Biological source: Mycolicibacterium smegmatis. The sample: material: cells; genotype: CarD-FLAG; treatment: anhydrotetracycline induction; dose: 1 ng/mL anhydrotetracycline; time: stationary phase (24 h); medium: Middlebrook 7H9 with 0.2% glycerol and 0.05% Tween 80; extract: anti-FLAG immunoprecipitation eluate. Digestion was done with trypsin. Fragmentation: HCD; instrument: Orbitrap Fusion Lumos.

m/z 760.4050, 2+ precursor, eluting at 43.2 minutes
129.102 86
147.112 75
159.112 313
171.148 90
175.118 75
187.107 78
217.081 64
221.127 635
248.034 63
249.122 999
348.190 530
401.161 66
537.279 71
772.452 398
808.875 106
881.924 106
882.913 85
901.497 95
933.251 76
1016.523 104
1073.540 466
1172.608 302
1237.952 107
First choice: TFVVGDEPSAASLVK, very high, 99%
Mods: none; Chemical formula: C68H110N16O23; Calculated monoisotopic mass: 1518.7930 Da; Mass error: +1.6 ppm; Share of listed intensity explained: 75%; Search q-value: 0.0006; Protein match: 3-hydroxyisobutyrate dehydrogenase family protein (MSMEG_5884, A0R4M2); Residues: 160-174
Annotated peaks: 249.122 b2 | 221.127 a2 | 348.190 b3 | 1073.540 y11 | 772.452 y8 | 1172.608 y12 | 1016.523 y10 | 901.497 y9 | 129.102 y1-H2O | 147.112 y1 | 537.279 y11^2+